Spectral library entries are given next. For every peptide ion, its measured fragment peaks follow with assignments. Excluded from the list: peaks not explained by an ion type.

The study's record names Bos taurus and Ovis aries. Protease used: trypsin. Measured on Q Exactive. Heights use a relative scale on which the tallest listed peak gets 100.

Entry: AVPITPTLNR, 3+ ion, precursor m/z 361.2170
86.097:36 "immonium L/I"
143.118:100 "a2"
171.113:20 "b2"
175.119:8 "y1"
183.149:74 "internal PI-28"
187.144:5 "internal IT-28"
211.144:30 "internal PI"
215.138:10 "internal IT"
268.165:2 "b3"
272.135:5 "y2-17"
289.161:16 "y2"
294.180:2 "internal PIT-18"
312.191:16 "internal PIT"
402.246:4 "y3"
485.282:11 "y4-18"
582.335:44 "y5-18"
600.347:9 "y5"
683.382:30 "y6-18"
701.390:9 "y6"
796.469:9 "y7-18"
814.468:2 "y7"
Conf.: near certain, 99%

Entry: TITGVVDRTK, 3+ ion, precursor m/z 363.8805
84.081:10 "immonium K-17"
86.097:27 "immonium L/I"
88.040:1 "immonium D"
116.071:1 "y2-17(2+)"
129.102:17 "y1-18"
130.086:3 "y1-17"
131.081:6 "internal TG-28"
147.113:4 "y1"
157.097:4 "internal GV"
159.076:16 "internal TG"
187.144:100 "a2"
215.139:10 "b2"
230.150:2 "y2-18"
240.134:1 "internal TGV-18"
258.144:9 "internal TGV"
309.681:5 "y5(2+)"
359.216:6 "y6(2+)"
371.205:2 "internal VDR"
387.727:9 "y7(2+)"
404.261:9 "y3"
429.241:5 "y8-18(2+)"
438.250:18 "y8(2+)"
501.276:2 "y4-18"
502.266:2 "y4-17"
519.288:19 "y4"
600.343:4 "y5-18"
601.333:3 "y5-17"
618.356:49 "y5"
717.424:10 "y6"
774.446:12 "y7"
875.493:2 "y8"
Conf.: near certain, 99%

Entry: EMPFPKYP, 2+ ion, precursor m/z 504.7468
70.066:100 "immonium P"
84.045:9 "immonium E-18"
84.081:13 "immonium K-17"
102.055:10 "a1"
104.053:10 "immonium M"
116.071:63 "y1"
120.081:14 "immonium F"
136.076:16 "immonium Y"
233.095:58 "a2"
243.080:5 "b2-18"
244.128:3 "y4-17(2+)"
261.090:9 "b2"
261.123:2 "y2-18"
279.133:30 "y2"
326.178:2 "y5(2+)"
340.132:6 "b3-18"
373.223:6 "internal FPK"
374.705:18 "y6(2+)"
389.217:58 "y3-18"
407.229:6 "y3"
470.276:9 "internal PFPK"
536.286:10 "internal FPKY"
633.338:30 "internal PFPKY"
651.348:9 "y5"
748.400:7 "y6"
875.405:2 "b7-18"
Conf.: very likely, 95%

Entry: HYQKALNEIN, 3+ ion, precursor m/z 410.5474
86.097:100 "immonium L/I"
87.056:28 "immonium N"
101.071:7 "immonium Q"
102.055:13 "immonium E"
110.071:71 "immonium H"
116.034:6 "y1-17"
133.061:87 "y1"
136.075:5 "immonium Y"
157.133:11 "internal AL-28"
185.128:5 "internal AL"
216.097:4 "internal NE-28"
226.082:5 "internal NE-18"
228.134:4 "y2-18"
244.093:6 "internal NE"
273.134:12 "a2"
301.129:19 "b2"
305.658:4 "b5-18(2+)"
371.203:4 "b6(2+)"
419.715:7 "b7-17(2+)"
428.223:4 "b7(2+)"
429.187:8 "b3"
483.745:4 "b8-18(2+)"
484.239:9 "b8-17(2+)"
492.748:15 "b8(2+)"
557.281:5 "b4"
610.305:6 "b5-18"
628.318:5 "b5"
741.407:5 "b6"
Conf.: near certain, 99%

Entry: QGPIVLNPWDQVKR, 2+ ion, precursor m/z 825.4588
155.081:4 "internal GP"
168.077:8 "b2-18"
175.119:15 "y1"
183.149:20 "internal PI-28"
186.087:4 "b2"
211.144:10 "internal PI"
213.160:2 "internal IV"
228.134:3 "internal LN"
266.113:17 "b3-17"
268.165:7 "internal GPI"
283.139:7 "b3"
303.213:5 "y2"
310.212:10 "internal PIV"
367.233:6 "internal GPIV"
368.229:9 "a4"
378.213:9 "b4-18"
379.196:37 "b4-17"
396.224:8 "b4"
402.281:2 "y3"
423.296:3 "internal PIVL"
464.753:6 "y7(2+)"
467.298:6 "a5"
477.281:8 "b5-18"
478.265:31 "b5-17"
495.292:7 "b5"
521.775:3 "y8(2+)"
530.340:23 "y4"
537.339:3 "internal PIVLN"
590.366:3 "b6-18"
591.352:6 "b6-17"
608.376:3 "b6"
626.290:3 "internal PWDQV"
627.851:4 "y10(2+)"
645.367:7 "y5"
704.408:5 "b7-18"
705.396:5 "b7-17"
732.918:10 "y12(2+)"
761.428:3 "y13(2+)"
816.452:52 "parent-18(2+)"
831.445:5 "y6"
911.473:4 "y7-17"
928.497:100 "y7"
1025.514:11 "y8-17"
1042.541:70 "y8"
1102.562:3 "b10-18"
1138.598:8 "y9-17"
1155.625:81 "y9"
1237.663:3 "y10-17"
1254.694:33 "y10"
1367.778:4 "y11"
1464.833:8 "y12"
Conf.: near certain, 99%

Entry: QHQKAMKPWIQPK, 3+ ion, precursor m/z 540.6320
129.102:100 "y1-18"
130.086:6 "y1-17"
147.113:11 "y1"
226.120:4 "internal QP"
226.155:14 "y2-18"
244.166:42 "y2"
248.114:16 "b2-18"
249.098:26 "b2-17"
256.144:7 "internal PW-28"
260.142:5 "internal MK"
266.124:9 "b2"
284.139:18 "internal PW"
354.214:6 "y3-18"
355.196:7 "y3-17"
372.224:18 "y3"
376.171:4 "b3-18"
377.156:11 "b3-17"
384.724:38 "y6(2+)"
397.222:8 "internal PWI"
417.723:12 "b7-18(2+)"
418.220:11 "b7-17(2+)"
485.309:12 "y4"
497.946:4 "y12(3+)"
505.253:4 "b4-17"
525.279:14 "internal PWIQ"
534.629:24 "parent-18(3+)"
534.961:42 "parent-17(3+)"
575.303:4 "b5-18"
576.289:14 "b5-17"
613.856:5 "y10(2+)"
669.377:8 "y11-17(2+)"
671.388:17 "y5"
679.862:8 "b11-18(2+)"
706.345:9 "b6-18"
707.332:17 "b6-17"
768.439:57 "y6"
834.438:7 "b7-18"
835.428:8 "b7-17"
Conf.: near certain, 99%